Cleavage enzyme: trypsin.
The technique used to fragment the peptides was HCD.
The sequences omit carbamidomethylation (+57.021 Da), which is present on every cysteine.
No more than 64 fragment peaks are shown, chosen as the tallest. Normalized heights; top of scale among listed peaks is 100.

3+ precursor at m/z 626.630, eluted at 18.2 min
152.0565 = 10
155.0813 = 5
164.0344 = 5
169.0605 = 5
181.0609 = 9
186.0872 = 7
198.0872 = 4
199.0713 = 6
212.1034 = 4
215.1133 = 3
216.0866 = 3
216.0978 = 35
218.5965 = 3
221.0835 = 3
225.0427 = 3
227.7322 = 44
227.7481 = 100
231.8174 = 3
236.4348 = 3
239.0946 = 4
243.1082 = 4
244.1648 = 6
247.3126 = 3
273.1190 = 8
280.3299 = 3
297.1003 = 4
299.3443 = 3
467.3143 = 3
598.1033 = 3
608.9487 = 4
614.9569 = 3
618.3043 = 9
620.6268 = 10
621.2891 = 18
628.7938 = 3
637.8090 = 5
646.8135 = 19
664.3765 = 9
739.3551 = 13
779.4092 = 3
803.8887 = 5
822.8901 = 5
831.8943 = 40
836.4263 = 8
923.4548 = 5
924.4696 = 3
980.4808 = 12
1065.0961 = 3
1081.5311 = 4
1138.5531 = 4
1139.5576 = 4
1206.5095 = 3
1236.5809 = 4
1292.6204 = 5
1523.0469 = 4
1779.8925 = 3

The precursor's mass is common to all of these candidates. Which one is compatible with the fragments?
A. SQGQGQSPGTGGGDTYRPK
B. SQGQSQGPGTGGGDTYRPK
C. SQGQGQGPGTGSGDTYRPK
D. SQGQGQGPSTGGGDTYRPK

SQGQGQGPGTGSGDTYRPK, listed as C. b and y ions with a match: 10 for A, 8 for B, 15 for C and 12 for D.

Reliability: confident
Explained peaks:
mz,ion
831.8943,y17(2+)
216.0978,b2
646.8135,y13(2+)
739.3551,y15(2+)
980.4808,y9
620.6268,precursor-18(3+)
618.3043,y12(2+)
664.3765,y5
273.1190,b3
836.4263,y7
186.0872,internal QG
244.1648,y2
199.0713,b2-17
637.8090,y13-18(2+)
1292.6204,y13
822.8901,y17-18(2+)
155.0813,internal GP
923.4548,y8
1081.5311,y10
243.1082,internal GQG
212.1034,internal GPG
1139.5576,y11+i
198.0872,b2-18
1138.5531,y11
779.4092,y6